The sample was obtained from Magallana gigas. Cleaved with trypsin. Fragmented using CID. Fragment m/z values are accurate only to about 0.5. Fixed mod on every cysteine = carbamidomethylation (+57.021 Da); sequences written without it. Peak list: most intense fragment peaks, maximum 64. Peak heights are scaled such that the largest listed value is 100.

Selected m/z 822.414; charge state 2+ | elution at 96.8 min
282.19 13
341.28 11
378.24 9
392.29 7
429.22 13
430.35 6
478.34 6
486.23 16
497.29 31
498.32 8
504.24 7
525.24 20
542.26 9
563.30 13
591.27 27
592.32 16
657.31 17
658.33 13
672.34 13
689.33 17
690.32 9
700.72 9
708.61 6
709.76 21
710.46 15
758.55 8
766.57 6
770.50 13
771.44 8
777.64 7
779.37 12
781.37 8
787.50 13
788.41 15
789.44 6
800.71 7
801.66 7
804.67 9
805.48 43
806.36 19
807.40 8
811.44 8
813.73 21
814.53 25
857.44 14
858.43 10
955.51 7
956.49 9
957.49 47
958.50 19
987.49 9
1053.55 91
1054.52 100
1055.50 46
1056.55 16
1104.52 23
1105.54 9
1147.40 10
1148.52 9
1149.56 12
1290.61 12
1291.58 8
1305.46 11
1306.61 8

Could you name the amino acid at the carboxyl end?
That is arginine (R).

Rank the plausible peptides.
AQDYIPVSLCPPGAR (99%)

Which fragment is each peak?
429.22 is y(8)^2; 478.34 is b(4); 497.29 is y(5); 498.32 is y(5) 13C; 563.30 is a(5); 591.27 is b(5); 657.31 is y(6); 787.50 is b(7); 857.44 is y(8); 858.43 is y(8) 13C; 956.49 is y(9); 987.49 is b(9); 1053.55 is y(10); 1147.40 is b(10); 1148.52 is b(10) 13C